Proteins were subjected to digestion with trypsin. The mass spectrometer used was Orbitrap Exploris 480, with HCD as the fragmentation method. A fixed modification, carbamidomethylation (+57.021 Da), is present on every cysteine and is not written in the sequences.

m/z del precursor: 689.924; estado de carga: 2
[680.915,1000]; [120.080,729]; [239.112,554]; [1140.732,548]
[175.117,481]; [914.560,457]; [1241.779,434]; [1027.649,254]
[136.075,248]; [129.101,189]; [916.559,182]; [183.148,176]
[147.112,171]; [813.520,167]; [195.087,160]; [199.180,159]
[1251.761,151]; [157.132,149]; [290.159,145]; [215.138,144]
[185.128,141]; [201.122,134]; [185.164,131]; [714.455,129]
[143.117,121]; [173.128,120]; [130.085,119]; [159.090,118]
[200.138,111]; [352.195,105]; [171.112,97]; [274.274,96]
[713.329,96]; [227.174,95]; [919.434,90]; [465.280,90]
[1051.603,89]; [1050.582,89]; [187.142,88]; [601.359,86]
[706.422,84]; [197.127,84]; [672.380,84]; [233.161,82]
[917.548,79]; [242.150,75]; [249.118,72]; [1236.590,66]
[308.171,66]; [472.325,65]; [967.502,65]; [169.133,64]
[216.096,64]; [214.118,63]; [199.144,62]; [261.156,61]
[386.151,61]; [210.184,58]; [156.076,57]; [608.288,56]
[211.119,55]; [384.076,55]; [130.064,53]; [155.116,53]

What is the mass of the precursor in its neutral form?
1377.833 Da, which is the difference m/z − 1.00728 multiplied by 2.

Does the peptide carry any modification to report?
No, nothing to report.

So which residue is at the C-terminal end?
R = arginine.

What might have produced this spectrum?
HTLITVLEALLR (99%)

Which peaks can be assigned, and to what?
157.132 AL-CO internal | 173.128 TV-CO internal | 175.117 y1 | 185.128 AL internal | 187.142 TL-CO internal | 197.127 TL-H2O internal | 199.180 LI-CO internal | 201.122 TV internal | 211.119 a2 | 215.138 TL internal | 227.174 LI internal | 239.112 b2 | 352.195 b3 | 465.280 b4 | 472.325 y4 | 601.359 y5 | 680.915 p-H2O(2+) | 714.455 y6 | 813.520 y7 | 914.560 y8 | 1027.649 y9 | 1140.732 y10 | 1241.779 y11